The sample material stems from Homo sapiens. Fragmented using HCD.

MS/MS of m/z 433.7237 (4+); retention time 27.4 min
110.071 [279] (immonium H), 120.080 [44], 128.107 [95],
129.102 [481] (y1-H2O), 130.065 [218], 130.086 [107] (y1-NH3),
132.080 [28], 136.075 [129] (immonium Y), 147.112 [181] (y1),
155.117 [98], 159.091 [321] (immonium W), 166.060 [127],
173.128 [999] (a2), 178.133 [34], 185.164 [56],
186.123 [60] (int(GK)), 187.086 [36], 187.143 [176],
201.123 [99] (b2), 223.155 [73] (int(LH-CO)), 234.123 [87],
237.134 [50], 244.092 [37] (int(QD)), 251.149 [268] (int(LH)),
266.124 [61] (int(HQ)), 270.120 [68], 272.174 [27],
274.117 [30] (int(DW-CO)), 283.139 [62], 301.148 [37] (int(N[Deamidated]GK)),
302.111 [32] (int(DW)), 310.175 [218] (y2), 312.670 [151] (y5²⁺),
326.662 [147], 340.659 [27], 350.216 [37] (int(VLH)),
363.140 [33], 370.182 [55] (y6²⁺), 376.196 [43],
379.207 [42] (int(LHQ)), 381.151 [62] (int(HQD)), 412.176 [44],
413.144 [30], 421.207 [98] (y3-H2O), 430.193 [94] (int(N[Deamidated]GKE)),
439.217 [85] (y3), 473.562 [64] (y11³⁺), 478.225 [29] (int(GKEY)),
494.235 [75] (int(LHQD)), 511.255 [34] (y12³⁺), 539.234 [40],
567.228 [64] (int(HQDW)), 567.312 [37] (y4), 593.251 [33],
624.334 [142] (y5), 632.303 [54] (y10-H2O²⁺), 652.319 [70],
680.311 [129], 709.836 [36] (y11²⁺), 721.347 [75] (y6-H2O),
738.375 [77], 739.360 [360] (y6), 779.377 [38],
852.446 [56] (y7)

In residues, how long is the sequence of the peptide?
It has 14 residues.

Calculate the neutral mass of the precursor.
1730.866 Da; that is (m/z − 1.00728) times 4.

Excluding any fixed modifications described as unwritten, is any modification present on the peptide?
Yes (deamidation on N9).

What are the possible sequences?
TVLHQDWLN[Deamidated]GKEYK
Reliability: 0.99

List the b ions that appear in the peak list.
b2.

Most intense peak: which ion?
m/z: 173.128 | Ion: a2 | Description: the first 2 residues (TV), charge 1+, minus CO

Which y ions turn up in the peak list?
y1, y2, y3, y4, y5, y6, y7, y11 and y12.

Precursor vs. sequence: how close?
Calculated m/z 433.7230 implies an error of +1.7 ppm.